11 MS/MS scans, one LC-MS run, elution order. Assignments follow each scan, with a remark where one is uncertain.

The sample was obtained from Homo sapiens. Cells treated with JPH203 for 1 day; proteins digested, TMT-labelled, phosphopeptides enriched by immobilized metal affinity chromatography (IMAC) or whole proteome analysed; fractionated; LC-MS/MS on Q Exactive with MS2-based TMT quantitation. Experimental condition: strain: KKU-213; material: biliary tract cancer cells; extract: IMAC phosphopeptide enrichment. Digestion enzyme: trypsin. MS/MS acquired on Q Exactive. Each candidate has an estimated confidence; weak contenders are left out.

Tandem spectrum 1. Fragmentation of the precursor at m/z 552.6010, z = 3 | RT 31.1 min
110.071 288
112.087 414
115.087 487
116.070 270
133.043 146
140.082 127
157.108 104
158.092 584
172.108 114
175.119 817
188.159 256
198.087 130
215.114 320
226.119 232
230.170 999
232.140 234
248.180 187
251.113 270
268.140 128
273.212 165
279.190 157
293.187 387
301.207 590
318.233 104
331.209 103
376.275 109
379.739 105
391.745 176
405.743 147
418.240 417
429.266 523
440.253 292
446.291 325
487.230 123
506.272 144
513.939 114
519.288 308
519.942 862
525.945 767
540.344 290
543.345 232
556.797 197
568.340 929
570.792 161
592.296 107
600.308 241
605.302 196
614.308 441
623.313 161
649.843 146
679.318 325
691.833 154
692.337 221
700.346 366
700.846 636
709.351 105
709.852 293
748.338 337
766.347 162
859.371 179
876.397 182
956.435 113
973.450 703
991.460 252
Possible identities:
1. (+229.16)-AQRPQS(+79.97)C(+57.02)TSVGR, probability 99%
Protein match: G2 and S phase-expressed protein 1 (GTSE1, Q9NYZ3)
Position in protein: 491-502
Marked peaks: 112.087: immonium R-NH3, 133.043: immonium C(cam), 157.108: y1-H2O, 158.092: y1-NH3, 175.119: y1, 215.114: y2-NH3, 226.119: internal-PQ, 230.170: cleaved tag, 232.140: y2, 273.212: a1, 293.187: b3^2+, 301.207: b1, 331.209: y3, 405.743: b5^2+, 418.240: y4, 429.266: b2, 440.253: b6-H3PO4^2+, 487.230: y9-H3PO4^2+, 519.288: y5, 519.942: prec-H3PO4^3+, 568.340: b3-NH3, 570.792: b8-H3PO4^2+, 614.308: b9-H3PO4^2+, 679.318: y6, 748.338: y7-H3PO4, 876.397: y8-H3PO4, 973.450: y9-H3PO4

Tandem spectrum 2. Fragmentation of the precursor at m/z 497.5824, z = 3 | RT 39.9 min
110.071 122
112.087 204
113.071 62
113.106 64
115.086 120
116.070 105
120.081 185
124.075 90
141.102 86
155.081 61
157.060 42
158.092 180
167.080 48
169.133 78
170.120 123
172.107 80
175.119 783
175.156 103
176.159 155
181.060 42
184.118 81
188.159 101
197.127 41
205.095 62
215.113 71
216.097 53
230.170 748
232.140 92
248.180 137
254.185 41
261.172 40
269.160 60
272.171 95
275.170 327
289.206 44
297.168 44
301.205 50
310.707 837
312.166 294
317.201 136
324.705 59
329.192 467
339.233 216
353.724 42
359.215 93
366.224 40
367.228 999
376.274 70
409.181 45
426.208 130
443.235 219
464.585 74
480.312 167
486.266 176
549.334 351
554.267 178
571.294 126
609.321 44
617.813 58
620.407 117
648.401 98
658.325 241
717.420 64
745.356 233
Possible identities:
1. (+229.16)-HLS(+79.97)VSSQNPGR, probability 99%
Protein match: Mitogen-activated protein kinase kinase kinase 3 (MAP3K3, Q99759)
Position in protein: 164-174
Marked peaks: 110.071: immonium H, 112.087: immonium R-NH3, 155.081: internal-PG, 158.092: y1-NH3, 175.119: y1, 184.118: b1^2+, 215.113: y2-NH3, 216.097: internal-SQ, 230.170: cleaved tag, 232.140: y2, 275.170: b3-H3PO4^2+, 312.166: y3-NH3, 324.705: b4-H3PO4^2+, 329.192: y3, 339.233: a1, 367.228: b1, 426.208: y4-NH3, 443.235: y4, 480.312: b2, 549.334: b3-H3PO4, 554.267: y5-NH3, 571.294: y5, 648.401: b4-H3PO4, 658.325: y6, 745.356: y7

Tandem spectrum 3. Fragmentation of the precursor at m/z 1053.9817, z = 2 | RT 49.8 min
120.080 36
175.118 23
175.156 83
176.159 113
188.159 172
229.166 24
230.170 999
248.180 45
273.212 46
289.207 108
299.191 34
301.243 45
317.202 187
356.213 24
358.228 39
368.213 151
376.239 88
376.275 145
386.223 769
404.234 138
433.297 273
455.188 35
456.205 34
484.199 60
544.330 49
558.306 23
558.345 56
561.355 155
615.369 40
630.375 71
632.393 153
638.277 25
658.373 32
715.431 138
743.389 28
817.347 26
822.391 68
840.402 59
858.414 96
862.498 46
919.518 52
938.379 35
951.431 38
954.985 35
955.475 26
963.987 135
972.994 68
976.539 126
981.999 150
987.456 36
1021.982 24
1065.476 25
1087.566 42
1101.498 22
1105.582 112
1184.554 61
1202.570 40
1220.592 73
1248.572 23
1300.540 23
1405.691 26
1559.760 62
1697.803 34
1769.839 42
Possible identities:
1. (+229.16)-SS(+79.97)PGGQDEGGFM(+15.99)AQGK(+229.16), probability 98%
Protein match: Paxillin (PXN, P49023)
Position in protein: 302-317
Marked peaks: 120.080: immonium F, 230.170: cleaved tag, 289.207: a1, 317.202: b1, 376.275: y1, 386.223: b2-H3PO4, 433.297: y2, 455.188: internal-PGGQD, 456.205: a2, 484.199: b2, 544.330: y3-NH3, 561.355: y3, 615.369: y4-NH3, 632.393: y4, 638.277: b4, 715.431: y5-CH4SO, 840.402: b7-H3PO4, 862.498: y6-CH4SO, 919.518: y7-CH4SO, 938.379: b7, 976.539: y8-CH4SO, 1021.982: prec-CH4SO^2+, 1105.582: y9-CH4SO, 1405.691: y12-CH4SO, 1559.760: y14-CH4SO

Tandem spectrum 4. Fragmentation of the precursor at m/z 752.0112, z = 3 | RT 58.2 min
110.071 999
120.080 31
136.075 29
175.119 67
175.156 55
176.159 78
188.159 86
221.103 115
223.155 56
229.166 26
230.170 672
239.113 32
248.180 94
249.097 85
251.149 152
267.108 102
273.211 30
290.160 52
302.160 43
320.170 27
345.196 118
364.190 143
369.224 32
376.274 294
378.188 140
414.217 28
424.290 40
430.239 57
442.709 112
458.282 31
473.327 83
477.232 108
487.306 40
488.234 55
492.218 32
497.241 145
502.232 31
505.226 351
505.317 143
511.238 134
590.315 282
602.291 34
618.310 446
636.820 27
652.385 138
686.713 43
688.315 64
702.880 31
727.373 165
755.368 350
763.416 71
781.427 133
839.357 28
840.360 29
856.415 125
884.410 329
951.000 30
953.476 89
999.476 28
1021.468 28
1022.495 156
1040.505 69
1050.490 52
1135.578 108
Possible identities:
1. (+229.16)-DC(+57.02)IHEHLS(+79.97)GDEFEK(+229.16), probability 99%
Protein match: Transcription factor E2F8 (E2F8, A0AVK6)
Position in protein: 95-108
Marked peaks: 110.071: immonium H, 120.080: immonium F, 223.155: internal-IH-CO, 230.170: cleaved tag, 239.113: internal-HE-CO, 249.097: internal-HE-H2O, 251.149: internal-IH, 267.108: internal-HE, 345.196: b1, 376.274: y1, 378.188: b4^2+, 442.709: b5^2+, 477.232: a2, 487.306: y2-H2O, 502.232: b6-H2O^2+, 505.226: b2, 505.317: y2, 511.238: b6^2+, 590.315: a3, 602.291: b8-H3PO4^2+, 618.310: b3, 636.820: y9-H3PO4^2+, 652.385: y3, 688.315: b10-H3PO4^2+, 727.373: a4, 755.368: b4, 763.416: y4-H2O, 781.427: y4, 856.415: a5, 884.410: b5, 953.476: y6, 1021.468: b6, 1022.495: y7-H3PO4, 1135.578: y8-H3PO4

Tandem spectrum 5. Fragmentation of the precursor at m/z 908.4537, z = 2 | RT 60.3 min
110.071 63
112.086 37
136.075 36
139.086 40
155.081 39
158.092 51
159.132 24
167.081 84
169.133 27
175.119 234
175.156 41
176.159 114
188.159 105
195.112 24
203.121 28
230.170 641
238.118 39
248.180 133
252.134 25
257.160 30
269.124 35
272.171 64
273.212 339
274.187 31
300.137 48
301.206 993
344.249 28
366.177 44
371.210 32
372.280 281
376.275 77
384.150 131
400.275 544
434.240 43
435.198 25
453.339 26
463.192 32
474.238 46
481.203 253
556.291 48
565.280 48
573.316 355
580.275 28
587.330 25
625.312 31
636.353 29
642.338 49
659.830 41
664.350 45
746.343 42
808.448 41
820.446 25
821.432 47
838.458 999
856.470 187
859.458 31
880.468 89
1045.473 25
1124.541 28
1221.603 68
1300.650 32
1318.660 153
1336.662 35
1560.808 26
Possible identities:
1. (+229.16)-AVPPGNDPVS(+79.97)PAMVR, probability 99%
Protein match: Ubiquitin carboxyl-terminal hydrolase 19 (USP19, O94966)
Position in protein: 235-249
Marked peaks: 112.086: immonium R-NH3, 155.081: internal-PG, 158.092: y1-NH3, 175.119: y1, 195.112: internal-PP, 230.170: cleaved tag, 252.134: internal-PPG, 257.160: y2-NH3, 269.124: internal-PGN, 273.212: a1, 274.187: y2, 300.137: internal-PAM, 301.206: b1, 366.177: internal-PPGN, 371.210: y7-H3PO4^2+, 372.280: a2, 384.150: internal-PGND, 400.275: b2, 481.203: internal-PPGND, 556.291: y5-NH3, 573.316: y5, 642.338: y6-H3PO4, 659.830: y13-H3PO4^2+, 838.458: y8-H3PO4, 859.458: prec-H3PO4^2+, 880.468: b7, 1124.541: y11-H3PO4, 1221.603: y12-H3PO4, 1318.660: y13-H3PO4

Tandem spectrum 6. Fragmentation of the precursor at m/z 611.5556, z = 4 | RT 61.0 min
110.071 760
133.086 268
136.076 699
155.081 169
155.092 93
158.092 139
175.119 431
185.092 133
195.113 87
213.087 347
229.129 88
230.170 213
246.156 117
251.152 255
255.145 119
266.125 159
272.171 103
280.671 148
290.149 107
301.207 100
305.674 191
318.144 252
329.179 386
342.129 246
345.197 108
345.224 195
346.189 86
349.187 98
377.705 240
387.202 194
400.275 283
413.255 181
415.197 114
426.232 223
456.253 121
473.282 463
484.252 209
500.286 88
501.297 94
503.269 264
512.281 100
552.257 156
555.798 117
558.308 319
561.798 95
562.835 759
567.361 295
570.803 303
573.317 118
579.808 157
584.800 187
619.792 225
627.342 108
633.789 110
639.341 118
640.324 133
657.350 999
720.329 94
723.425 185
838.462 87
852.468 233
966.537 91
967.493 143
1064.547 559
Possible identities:
1. (+229.16)-DRSS(+79.97)PPPGYIPDELHQVAR, probability 85%
2. (+229.16)-DRS(+79.97)SPPPGYIPDELHQVAR, probability 15%
Same sequence; the site is what is uncertain.
Protein match: Mitogen-activated protein kinase kinase kinase 2 (MAP3K2, Q9Y2U5)
Position in protein: 161-179
Marked peaks for the leading candidate: 110.071: immonium H, 136.076: immonium Y, 155.081: internal-PG, 158.092: y1-NH3, 175.119: y1, 185.092: internal-PD-CO, 195.113: internal-PP, 213.087: internal-PD, 229.129: y2-NH3, 230.170: cleaved tag, 246.156: y2, 251.152: b2^2+, 266.125: internal-HQ, 305.674: y5^2+, 318.144: internal-PGY, 329.179: b4-H3PO4^2+, 342.129: internal-PDE, 345.197: b1, 345.224: y3, 349.187: internal-PPPG, 377.705: b5-H3PO4^2+, 415.197: internal-PPGY, 426.232: b6-H3PO4^2+, 456.253: y4-NH3, 473.282: y4, 484.252: y8^2+, 501.297: b2, 503.269: b8-H3PO4^2+, 552.257: b8^2+, 584.800: b9-H3PO4^2+, 633.789: b9^2+, 657.350: b4-H3PO4, 720.329: internal-PDELHQ, 723.425: y6, 852.468: y7, 967.493: y8, 1064.547: y9

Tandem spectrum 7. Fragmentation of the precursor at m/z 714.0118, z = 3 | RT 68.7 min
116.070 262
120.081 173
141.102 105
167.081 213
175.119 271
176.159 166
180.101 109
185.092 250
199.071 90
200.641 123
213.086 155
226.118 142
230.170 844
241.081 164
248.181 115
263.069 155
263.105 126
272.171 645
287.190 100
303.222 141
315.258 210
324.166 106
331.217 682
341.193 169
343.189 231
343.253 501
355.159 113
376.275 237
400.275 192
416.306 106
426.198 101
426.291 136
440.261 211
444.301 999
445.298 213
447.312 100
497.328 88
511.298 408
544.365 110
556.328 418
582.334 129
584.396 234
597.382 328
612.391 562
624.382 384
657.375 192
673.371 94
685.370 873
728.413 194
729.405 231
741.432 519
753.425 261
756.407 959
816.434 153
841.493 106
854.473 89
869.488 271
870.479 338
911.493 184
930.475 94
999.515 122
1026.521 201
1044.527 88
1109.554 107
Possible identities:
1. (+229.16)-TPQEAIM(+15.99)DGTEIAVS(+79.97)PR, probability 99%
Protein match: E3 ubiquitin-protein ligase RING1 (RING1, Q06587)
Position in protein: 24-40
Marked peaks: 175.119: y1, 226.118: internal-PQ, 230.170: cleaved tag, 263.069: internal-M(+15.99)D, 272.171: y2, 303.222: a1, 331.217: b1, 341.193: y3-H3PO4, 355.159: internal-PQE, 400.275: a2, 426.198: internal-PQEA, 440.261: y4-H3PO4, 511.298: y5-H3PO4, 556.328: b3, 624.382: y6-H3PO4, 657.375: a4, 685.370: b4, 728.413: a5, 753.425: y7-H3PO4, 756.407: b5, 841.493: a6, 854.473: y8-H3PO4, 869.488: b6, 911.493: y9-H3PO4, 1026.521: y10-H3PO4

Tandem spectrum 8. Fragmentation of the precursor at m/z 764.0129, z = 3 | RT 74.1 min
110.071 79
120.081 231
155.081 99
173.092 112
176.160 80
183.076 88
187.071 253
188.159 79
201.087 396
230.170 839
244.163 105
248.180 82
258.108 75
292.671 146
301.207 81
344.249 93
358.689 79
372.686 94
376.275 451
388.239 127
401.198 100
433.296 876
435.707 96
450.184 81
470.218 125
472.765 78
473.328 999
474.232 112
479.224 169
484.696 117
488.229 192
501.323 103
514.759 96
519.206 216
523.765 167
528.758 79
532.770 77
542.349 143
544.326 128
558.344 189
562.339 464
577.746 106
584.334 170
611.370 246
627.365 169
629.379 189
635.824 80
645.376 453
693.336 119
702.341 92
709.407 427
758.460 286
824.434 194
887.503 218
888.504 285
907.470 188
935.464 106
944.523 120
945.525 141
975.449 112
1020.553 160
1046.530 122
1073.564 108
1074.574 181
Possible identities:
1. (+229.16)-RES(+79.97)C(+57.02)GSSVLT(+79.97)DFEGK(+229.16), probability 95%
Protein match: Zinc finger protein 185 (ZNF185, O15231)
Position in protein: 463-477
Marked peaks: 120.081: immonium F, 230.170: cleaved tag, 292.671: b3-H3PO4^2+, 372.686: b4-H3PO4^2+, 376.275: y1, 401.198: b5-H3PO4^2+, 433.296: y2, 450.184: b5^2+, 484.696: b6-H2O^2+, 488.229: b7-H3PO4^2+, 544.326: y3-H2O, 562.339: y3, 577.746: b8-H2O^2+, 584.334: b3-H3PO4, 709.407: y4, 824.434: y5, 907.470: y6-H3PO4, 975.449: b7-H3PO4, 1020.553: y7-H3PO4

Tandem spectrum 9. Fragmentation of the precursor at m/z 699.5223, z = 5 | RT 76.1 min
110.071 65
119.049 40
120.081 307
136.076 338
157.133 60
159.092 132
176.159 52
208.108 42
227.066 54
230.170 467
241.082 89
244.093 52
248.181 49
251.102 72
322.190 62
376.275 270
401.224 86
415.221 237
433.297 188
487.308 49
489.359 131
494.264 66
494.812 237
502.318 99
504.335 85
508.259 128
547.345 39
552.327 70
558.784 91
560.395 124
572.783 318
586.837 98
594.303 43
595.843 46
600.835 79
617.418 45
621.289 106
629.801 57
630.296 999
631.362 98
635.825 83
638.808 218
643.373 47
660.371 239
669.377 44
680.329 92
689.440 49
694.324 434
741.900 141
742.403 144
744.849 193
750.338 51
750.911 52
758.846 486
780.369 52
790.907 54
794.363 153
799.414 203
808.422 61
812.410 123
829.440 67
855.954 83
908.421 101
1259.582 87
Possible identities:
1. (+229.16)-GRAEGEWEDQEALDY(+79.97)FSDK(+229.16)ES(+79.97)GK(+229.16), probability 65%
2. (+229.16)-GRAEGEWEDQEALDYFS(+79.97)DK(+229.16)ES(+79.97)GK(+229.16), probability 30%
Same sequence; the site is what is uncertain.
Protein match: Bcl-2-associated transcription factor 1 (BCLAF1, Q9NYF8)
Position in protein: 369-391
Marked peaks for the leading candidate: 120.081: immonium F, 136.076: immonium Y, 159.092: immonium W, 230.170: cleaved tag, 244.093: internal-DQ, 322.190: b4^2+, 376.275: y1, 415.221: b6^2+, 433.297: y2, 487.308: internal-K(+229.16)E, 494.812: y5-H3PO4^2+, 502.318: y3-H3PO4, 508.259: b7^2+, 552.327: y6-H3PO4^2+, 572.783: b8^2+, 595.843: y7-H3PO4^2+, 621.289: b9-H2O^2+, 630.296: b9^2+, 631.362: y4-H3PO4, 635.825: y7-H2O^2+, 643.373: b4, 669.377: y8-H3PO4^2+, 694.324: b10^2+, 750.338: b11-NH3^2+, 758.846: b11^2+, 794.363: b12^2+, 812.410: b6-NH3, 829.440: b6, 908.421: b14^2+, 1259.582: b9

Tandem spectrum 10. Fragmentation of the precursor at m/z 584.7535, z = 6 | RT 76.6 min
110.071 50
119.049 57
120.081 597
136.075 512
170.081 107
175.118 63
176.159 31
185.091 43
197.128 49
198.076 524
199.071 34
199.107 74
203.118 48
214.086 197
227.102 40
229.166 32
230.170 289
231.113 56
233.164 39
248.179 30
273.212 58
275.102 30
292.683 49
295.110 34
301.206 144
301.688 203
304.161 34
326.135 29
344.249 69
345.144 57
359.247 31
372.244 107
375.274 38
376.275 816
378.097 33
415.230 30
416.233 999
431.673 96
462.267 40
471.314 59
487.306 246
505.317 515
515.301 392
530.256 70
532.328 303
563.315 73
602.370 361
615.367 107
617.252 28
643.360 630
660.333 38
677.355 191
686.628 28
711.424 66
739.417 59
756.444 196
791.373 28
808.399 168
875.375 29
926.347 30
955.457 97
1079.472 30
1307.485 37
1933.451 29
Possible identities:
1. (+229.16)-ADVQLFM(+15.99)DDDS(+79.97)YSHHS(+79.97)GLEYADPEK(+229.16), probability 15%
2. (+229.16)-ADVQLFM(+15.99)DDDSYS(+79.97)HHS(+79.97)GLEYADPEK(+229.16), probability 15%
3. (+229.16)-ADVQLFM(+15.99)DDDSYSHHS(+79.97)GLEY(+79.97)ADPEK(+229.16), probability 10%
4. (+229.16)-ADVQLFM(+15.99)DDDS(+79.97)YSHHSGLEY(+79.97)ADPEK(+229.16), probability 10%
Same sequence; the site is what is uncertain.
Marked peaks for the leading candidate: 110.071: immonium H, 120.081: immonium F, 136.075: immonium Y, 199.107: internal-PE-CO, 227.102: internal-PE, 230.170: cleaved tag, 273.212: a1, 292.683: y3-H2O^2+, 295.110: internal-FM(+15.99), 301.206: b1, 301.688: y3^2+, 359.247: y1-NH3, 376.275: y1, 378.097: internal-M(+15.99)DD, 416.233: b2, 487.306: a3, 505.317: y2, 515.301: b3, 602.370: y3, 615.367: a4, 643.360: b4, 660.333: y10-H3PO4^2+, 739.417: b5-NH3, 756.444: b5

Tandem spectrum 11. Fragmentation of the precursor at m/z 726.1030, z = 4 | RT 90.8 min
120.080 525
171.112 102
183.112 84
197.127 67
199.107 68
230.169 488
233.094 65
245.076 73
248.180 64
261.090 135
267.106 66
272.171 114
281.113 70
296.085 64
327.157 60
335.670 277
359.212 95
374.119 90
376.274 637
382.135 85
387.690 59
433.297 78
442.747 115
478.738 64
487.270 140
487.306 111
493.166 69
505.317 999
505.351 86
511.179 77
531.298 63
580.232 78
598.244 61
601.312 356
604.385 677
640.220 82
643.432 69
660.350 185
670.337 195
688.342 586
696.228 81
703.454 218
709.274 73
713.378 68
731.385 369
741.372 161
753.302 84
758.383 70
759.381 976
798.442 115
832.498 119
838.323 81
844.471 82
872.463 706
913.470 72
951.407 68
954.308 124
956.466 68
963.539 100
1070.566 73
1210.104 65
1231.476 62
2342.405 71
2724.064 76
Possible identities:
1. (+229.16)-EQNSALPTSS(+79.97)QDEELMEVVEK(+229.16), probability 50%
2. (+229.16)-EQNSALPTS(+79.97)SQDEELMEVVEK(+229.16), probability 45%
Same sequence; the site is what is uncertain.
Protein match: Serine/arginine repetitive matrix protein 2 (SRRM2, Q9UQ35)
Position in protein: 1224-1244
Marked peaks for the leading candidate: 171.112: internal-PT-CO, 199.107: internal-PT, 230.169: cleaved tag, 233.094: internal-ME-CO, 245.076: internal-DE, 261.090: internal-ME, 359.212: b1, 374.119: internal-DEE, 376.274: y1, 487.270: b2, 487.306: y2-H2O, 505.317: y2, 601.312: b3, 604.385: y3, 660.350: a4, 670.337: b4-H2O, 688.342: b4, 703.454: y4, 731.385: a5, 741.372: b5-H2O, 759.381: b5, 832.498: y5, 844.471: a6, 872.463: b6, 963.539: y6, 1070.566: b8